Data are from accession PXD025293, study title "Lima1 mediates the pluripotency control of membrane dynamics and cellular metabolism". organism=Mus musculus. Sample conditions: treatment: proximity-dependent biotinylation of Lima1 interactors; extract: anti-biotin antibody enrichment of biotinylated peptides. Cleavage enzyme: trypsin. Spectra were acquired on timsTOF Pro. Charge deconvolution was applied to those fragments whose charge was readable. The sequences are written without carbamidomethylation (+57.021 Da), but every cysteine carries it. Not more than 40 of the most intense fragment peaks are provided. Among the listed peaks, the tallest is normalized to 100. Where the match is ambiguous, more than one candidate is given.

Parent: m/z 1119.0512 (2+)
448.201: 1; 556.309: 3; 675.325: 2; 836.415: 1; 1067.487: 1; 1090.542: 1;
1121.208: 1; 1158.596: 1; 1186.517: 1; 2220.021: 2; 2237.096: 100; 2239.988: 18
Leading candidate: YFHVQLQLEQLQEENYR
Conf.: tentative, 60%
Not ruled out: none of these, tentative, 40%
Observed mass: 2236.088 Da
Peaks accounted for: b3+ = 448.201; b5+ = 675.325; b9+ = 1158.596; parent+ = 2237.096